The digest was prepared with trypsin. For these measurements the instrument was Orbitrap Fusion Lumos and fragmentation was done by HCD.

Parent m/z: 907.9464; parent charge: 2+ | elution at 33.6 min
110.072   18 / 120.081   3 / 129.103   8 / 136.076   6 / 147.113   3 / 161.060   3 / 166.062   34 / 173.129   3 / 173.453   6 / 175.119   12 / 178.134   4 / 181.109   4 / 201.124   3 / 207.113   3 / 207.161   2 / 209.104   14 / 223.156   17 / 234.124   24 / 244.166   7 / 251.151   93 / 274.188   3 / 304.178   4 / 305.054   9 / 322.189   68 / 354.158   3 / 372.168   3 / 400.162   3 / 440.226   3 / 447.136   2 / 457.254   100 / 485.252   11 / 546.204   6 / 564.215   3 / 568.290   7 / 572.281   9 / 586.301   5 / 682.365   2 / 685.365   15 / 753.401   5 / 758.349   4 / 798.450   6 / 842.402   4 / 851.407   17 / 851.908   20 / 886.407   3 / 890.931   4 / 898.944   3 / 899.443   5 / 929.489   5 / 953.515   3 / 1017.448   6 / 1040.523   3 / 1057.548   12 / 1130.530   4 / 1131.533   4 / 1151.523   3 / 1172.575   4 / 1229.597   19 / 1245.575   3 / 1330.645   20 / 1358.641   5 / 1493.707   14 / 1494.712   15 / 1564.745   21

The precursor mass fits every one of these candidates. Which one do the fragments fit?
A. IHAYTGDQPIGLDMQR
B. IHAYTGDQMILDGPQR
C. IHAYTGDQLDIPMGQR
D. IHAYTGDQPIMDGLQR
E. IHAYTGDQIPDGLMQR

B = IHAYTGDQMILDGPQR. Matching b and y ions: 15 for A, 22 for B, 15 for C, 15 for D and 15 for E.

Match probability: 99%
Assigned peaks:
175.119,y1
457.254,y4
572.281,y5
685.365,y6
798.450,y7
929.489,y8
1057.548,y9
1172.575,y10
1229.597,y11
1330.645,y12
1493.707,y13
1564.745,y14
851.407,y15++
251.151,b2
322.189,b3
485.252,b4
586.301,b5
758.349,b7
886.407,b8
1017.448,b9
1130.530,b10
1358.641,b12
440.226,y4-NH3
1040.523,y9-NH3
842.402,y15-H2O++
304.178,b3-H2O
568.290,b5-H2O
1494.712,b14-H2O
223.156,a2
898.944,prec-H2O++
899.443,prec-NH3++
181.109,internal-HA-CO
209.104,internal-HA
372.168,internal-HAY
110.072,imm(H)
136.076,imm(Y)
851.908,y15++ 13C
1131.533,b10 13C